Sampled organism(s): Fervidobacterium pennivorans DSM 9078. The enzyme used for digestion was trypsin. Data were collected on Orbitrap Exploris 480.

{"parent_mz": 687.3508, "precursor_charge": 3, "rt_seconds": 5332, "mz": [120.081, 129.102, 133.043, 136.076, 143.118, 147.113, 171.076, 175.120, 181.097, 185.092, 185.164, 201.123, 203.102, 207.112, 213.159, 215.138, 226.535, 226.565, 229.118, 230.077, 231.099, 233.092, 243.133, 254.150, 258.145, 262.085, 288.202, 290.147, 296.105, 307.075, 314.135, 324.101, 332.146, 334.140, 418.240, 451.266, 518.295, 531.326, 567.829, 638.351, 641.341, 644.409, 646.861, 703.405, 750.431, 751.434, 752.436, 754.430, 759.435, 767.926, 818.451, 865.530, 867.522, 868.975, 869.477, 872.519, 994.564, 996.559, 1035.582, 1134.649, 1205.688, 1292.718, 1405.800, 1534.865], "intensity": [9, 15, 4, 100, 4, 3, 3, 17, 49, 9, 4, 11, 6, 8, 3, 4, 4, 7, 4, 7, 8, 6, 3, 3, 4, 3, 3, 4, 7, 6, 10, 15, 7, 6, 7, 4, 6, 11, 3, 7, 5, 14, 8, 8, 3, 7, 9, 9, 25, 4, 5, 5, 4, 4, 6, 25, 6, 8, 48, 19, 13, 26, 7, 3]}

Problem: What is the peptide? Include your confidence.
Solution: YC(cam)TTELSAVYLDILKDR
Match probability: 99%

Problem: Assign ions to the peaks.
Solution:
133.043  imm(C(cam))
136.076  imm(Y)
175.120  y1
185.092  internal TT-H2O
201.123  internal LS
203.102  internal TT
215.138  internal EL-CO
229.118  internal LD
231.099  internal TE
243.133  internal EL
258.145  internal SAV
262.085  internal C(cam)T
290.147  y2
296.105  a2
314.135  internal TTE-H2O
324.101  b2
332.146  internal TTE
418.240  y3
518.295  y8++
531.326  y4
567.829  y9++
638.351  y11-NH3++
644.409  y5
646.861  y11++
703.405  y12++
759.435  y6
767.926  y13++
818.451  y14++
868.975  y15++
869.477  y15++ 13C
872.519  y7
1035.582  y8
1134.649  y9
1205.688  y10
1292.718  y11
1405.800  y12

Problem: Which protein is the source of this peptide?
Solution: Isoleucine--tRNA ligase (ileS, Q9XDB4), residues 705 to 721.

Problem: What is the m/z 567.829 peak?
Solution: The m/z 567.829 peak is y9++, meaning the last 9 residues (VYLDILKDR), charge 2+.

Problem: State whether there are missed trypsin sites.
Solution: 1: after K15.

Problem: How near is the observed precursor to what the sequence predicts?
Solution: The calculated m/z is 687.3505, so the error is +0.5 ppm.